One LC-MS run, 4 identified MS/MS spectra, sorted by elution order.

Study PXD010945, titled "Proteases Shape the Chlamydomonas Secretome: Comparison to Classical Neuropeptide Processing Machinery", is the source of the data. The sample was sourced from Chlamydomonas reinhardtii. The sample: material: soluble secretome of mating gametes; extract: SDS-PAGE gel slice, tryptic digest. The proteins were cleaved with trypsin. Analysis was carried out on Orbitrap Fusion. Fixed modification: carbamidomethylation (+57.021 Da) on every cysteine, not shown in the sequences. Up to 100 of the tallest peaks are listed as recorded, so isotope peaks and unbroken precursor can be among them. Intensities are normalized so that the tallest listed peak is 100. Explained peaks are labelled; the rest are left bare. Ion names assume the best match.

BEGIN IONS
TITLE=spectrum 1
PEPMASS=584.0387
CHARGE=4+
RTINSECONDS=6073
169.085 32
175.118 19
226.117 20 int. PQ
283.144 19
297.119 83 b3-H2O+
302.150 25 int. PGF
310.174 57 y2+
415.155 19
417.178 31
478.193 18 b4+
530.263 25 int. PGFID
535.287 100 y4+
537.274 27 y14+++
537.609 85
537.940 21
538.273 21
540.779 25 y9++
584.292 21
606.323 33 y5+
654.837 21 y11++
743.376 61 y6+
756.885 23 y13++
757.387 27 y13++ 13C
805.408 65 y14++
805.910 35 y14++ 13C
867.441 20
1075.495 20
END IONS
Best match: EGQYFVPGFIDTHVHAPQYK
Conf.: probable, 90%
Elemental formula: C110H153N27O30; Explained intensity: 68%; Organism: Chlamydomonas reinhardtii; Order taken from the database: E1-Y4, F5-V6, G8-F9, I10-D11, T12-V14, P17-Q18, Y19-K20

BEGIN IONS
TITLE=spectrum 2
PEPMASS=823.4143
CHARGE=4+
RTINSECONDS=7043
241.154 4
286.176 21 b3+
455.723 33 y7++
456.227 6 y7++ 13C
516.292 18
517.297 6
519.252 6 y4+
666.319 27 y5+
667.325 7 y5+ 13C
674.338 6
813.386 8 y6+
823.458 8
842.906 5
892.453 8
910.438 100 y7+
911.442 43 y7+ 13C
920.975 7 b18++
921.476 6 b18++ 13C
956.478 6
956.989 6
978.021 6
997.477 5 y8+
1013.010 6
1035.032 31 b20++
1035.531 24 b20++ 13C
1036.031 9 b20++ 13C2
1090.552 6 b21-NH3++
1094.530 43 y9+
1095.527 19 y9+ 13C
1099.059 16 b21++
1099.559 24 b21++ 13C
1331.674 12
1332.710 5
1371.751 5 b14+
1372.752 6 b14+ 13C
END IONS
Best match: TALVTLLHEGGHAAHFANIDQPSPFFSQER
Conf.: probable, 90%
Elemental formula: C148H220N42O44; Explained intensity: 83%; Organism: Chlamydomonas reinhardtii; Order taken from the database: T1-L3, V4-A14, H15-N18, I19-D20, S27-R30

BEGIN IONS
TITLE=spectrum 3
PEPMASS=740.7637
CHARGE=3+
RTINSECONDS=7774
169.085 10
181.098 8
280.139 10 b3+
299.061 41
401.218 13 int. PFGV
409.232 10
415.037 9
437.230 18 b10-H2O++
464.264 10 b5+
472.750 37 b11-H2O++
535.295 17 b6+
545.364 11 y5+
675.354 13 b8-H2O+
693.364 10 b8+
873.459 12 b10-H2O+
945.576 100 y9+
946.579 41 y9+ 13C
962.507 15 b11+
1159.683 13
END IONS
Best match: AAHLAATGPTAVTLPFGVTLLAK
Conf.: probable, 90%
Elemental formula: C103H170N26O28; Explained intensity: 77%; Organism: Chlamydomonas reinhardtii; Order taken from the database: A1-H3, L4-A5, T7-G8, P9-A11, V12-L14, P15-V18, T19-K23

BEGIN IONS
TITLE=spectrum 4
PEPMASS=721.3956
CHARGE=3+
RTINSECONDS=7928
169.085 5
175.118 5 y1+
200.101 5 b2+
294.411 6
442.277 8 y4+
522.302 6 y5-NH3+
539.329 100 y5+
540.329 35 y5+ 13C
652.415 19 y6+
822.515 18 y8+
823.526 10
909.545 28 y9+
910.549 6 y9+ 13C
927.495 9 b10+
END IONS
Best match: AQTQTLAAAAYYSGLLPPGLR
Conf.: probable, 90%
Elemental formula: C98H156N26O29; Explained intensity: 92%; Organism: Chlamydomonas reinhardtii; Order taken from the database: A1-Q2, T3-A10, G14-L15, P18-L20